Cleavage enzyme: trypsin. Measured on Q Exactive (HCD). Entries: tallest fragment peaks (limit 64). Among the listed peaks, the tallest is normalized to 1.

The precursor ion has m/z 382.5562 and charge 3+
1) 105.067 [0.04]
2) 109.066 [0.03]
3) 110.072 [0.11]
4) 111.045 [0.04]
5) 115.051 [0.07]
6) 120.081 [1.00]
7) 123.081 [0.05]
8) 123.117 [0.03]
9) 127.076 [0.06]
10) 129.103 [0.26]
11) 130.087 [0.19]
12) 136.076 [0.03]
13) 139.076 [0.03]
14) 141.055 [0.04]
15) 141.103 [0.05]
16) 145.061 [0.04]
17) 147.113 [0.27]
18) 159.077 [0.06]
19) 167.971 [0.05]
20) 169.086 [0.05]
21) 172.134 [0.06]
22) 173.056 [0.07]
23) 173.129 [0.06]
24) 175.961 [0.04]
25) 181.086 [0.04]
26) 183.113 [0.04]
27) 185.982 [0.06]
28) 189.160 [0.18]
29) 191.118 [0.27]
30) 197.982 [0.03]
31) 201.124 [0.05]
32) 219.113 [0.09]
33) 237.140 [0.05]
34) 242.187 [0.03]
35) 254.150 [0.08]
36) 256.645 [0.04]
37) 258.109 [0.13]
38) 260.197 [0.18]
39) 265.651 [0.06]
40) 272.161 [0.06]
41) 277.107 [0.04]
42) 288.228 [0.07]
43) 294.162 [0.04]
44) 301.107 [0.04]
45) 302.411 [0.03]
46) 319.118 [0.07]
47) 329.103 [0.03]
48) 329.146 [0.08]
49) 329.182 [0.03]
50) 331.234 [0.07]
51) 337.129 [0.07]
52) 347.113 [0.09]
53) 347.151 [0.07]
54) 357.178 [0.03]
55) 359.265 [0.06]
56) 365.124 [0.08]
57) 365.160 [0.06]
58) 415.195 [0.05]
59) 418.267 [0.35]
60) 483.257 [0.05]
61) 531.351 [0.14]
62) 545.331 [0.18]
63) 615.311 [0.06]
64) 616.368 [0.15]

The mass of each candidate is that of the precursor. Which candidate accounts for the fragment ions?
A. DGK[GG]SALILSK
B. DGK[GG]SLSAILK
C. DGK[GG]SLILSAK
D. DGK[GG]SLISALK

Answer: D

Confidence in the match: 99%
Interpreted peaks: y1 = 147.113, y2 = 260.197, y3 = 331.234, y4 = 418.267, y5 = 531.351, b2 = 173.056, b3 = 415.195, b5 = 615.311, y1-H2O = 129.103, y1-NH3 = 130.087, y2-H2O = 242.187, y4-NH3++ = 201.124, a2 = 145.061, ISA-H2O internal = 254.150, ISA internal = 272.161